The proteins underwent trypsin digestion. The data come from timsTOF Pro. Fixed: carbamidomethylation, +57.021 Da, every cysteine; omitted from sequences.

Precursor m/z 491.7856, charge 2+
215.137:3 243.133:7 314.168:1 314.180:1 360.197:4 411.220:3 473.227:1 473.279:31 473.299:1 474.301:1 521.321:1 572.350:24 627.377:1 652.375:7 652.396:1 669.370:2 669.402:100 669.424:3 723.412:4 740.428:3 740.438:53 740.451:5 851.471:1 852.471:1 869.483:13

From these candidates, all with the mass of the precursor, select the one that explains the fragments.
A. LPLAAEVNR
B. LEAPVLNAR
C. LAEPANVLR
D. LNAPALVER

The peptide is LEAPVLNAR (B). Matched b and y ion counts: 1 for A, 9 for B, 5 for C and 1 for D.

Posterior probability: 0.99
Annotation:
215.14 a2
243.13 b2
314.17 b3
360.20 y3
411.22 b4
473.28 y4
572.35 y5
652.38 y6-NH3
669.40 y6
723.41 y7-NH3
740.44 y7
851.47 y8-H2O
869.48 y8